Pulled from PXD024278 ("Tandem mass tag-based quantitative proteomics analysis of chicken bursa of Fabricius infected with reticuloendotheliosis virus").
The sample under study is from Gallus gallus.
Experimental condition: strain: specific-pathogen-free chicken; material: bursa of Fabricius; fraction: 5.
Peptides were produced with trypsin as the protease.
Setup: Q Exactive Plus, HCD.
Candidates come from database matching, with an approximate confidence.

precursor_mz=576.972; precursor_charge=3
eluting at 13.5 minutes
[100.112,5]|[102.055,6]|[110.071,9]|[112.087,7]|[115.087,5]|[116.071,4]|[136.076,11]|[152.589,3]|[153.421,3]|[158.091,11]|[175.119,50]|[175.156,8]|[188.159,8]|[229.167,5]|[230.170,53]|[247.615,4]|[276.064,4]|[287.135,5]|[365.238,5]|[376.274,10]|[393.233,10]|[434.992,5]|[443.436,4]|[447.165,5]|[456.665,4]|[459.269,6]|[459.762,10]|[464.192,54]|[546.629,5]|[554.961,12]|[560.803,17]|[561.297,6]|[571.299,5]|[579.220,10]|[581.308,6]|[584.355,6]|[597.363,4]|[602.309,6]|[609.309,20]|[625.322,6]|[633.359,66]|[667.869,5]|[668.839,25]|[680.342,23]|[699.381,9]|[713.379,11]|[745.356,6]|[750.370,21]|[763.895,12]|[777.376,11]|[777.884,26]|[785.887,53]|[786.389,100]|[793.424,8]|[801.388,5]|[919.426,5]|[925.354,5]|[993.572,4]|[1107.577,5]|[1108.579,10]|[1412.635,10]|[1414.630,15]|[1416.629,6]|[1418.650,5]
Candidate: [TMT6plex]-YSEAIK[TMT6plex]DC[Carbamidomethyl]ER, 99%
PTMs: a TMT 6/10/11-plex tag on the N-terminus, a TMT 6/10/11-plex tag on K6 and carbamidomethylation on C8
Matched intensity: 48%
Bonds covered: 9 of 9
Protein: Small glutamine-rich tetratricopeptide repeat-containing protein beta (SGTB, A0A8V0YF56)
Residues: 154-163
Species: Gallus gallus
Precursor neutral mass: 1727.894 Da
Peak labels: 633.359 (b7^2+); 464.192 (y3); 230.170 (tag ion); 175.119 (y1); 668.839 (y9^2+); 680.342 (b4); 609.309 (b3); 560.803 (y7^2+); 158.091 (y1-17); 713.379 (b8^2+); 136.076 (immonium Y); 393.233 (b1); 579.220 (y4); 793.424 (b5); 112.087 (immonium R-17); 625.322 (y8^2+); 581.308 (a3); 102.055 (immonium E); 447.165 (y3-17); 365.238 (a1); 287.135 (y2-17); 571.299 (precursor-17^3+); 276.064 (int DC[Carbamidomethyl])